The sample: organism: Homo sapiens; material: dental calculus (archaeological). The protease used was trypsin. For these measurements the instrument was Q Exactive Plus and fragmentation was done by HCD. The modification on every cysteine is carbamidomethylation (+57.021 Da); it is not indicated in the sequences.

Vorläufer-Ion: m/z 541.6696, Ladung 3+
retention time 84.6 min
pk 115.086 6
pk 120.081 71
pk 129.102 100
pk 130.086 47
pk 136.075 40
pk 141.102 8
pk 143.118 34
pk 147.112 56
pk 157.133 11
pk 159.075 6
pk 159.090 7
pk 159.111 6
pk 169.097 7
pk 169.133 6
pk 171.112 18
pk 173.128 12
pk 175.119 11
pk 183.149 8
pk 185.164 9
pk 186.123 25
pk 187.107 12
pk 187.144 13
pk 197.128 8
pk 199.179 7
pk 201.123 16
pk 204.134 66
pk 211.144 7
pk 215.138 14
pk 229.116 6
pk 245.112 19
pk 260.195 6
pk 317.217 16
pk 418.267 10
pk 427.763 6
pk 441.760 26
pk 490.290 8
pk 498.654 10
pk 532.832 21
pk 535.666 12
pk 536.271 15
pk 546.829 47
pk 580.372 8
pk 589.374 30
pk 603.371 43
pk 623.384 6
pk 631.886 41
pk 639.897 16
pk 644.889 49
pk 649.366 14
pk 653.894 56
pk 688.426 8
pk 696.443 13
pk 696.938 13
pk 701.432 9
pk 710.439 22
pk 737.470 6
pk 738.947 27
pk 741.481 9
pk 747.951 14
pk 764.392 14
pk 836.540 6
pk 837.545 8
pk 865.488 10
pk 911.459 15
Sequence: ELRRVVEPLITLGK - 50%; or ELRRVVEPIITLGK - 50%
Interpreted peaks for the leading candidate:
129.102  y1-H2O
204.134  y2
147.112  y1
653.894  b11(2+)
644.889  b11-H2O(2+)
130.086  y1-NH3
546.829  b9(2+)
603.371  b10(2+)
143.118  int LG-CO
738.947  b13(2+)
441.760  b7(2+)
186.123  y2-H2O
710.439  b12(2+)
171.112  int LG
317.217  y3
201.123  y4-NH3(2+)
215.138  a2
187.107  y2-NH3
535.666  parent-H2O(3+)
498.654  y13(3+)
865.488  b7-NH3
418.267  y4
741.481  y7
701.432  b12-H2O(2+)
183.149  int PL-CO
490.290  b8(2+)
211.144  int PL
229.116  int VE
159.111  y3(2+)